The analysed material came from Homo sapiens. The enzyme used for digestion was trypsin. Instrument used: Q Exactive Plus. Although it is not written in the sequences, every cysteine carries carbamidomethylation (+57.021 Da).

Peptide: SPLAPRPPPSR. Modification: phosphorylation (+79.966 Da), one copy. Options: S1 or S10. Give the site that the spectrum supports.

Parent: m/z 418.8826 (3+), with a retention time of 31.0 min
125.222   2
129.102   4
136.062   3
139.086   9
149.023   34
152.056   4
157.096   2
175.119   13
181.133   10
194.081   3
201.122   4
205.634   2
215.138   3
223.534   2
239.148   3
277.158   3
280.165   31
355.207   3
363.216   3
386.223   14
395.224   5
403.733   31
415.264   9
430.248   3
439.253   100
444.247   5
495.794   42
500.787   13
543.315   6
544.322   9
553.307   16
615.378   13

S(ph)PLAPRPPPSR, with S1 as the site. The fragment evidence, y7(2+) at 403.733, y8(2+) at 439.253 and y9(2+) at 495.794, agrees with S1 but not with S10.

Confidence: high
What each peak is: 175.12: y1, 553.31: y5, 277.16: y5(2+), 355.21: y6(2+), 403.73: y7(2+), 439.25: y8(2+), 495.79: y9(2+), 544.32: y10(2+), 363.22: y10(3+), 395.22: y7-NH3(2+), 430.25: y8-H2O(2+), 280.17: b3-H3PO4, 386.22: parent-H3PO4(3+)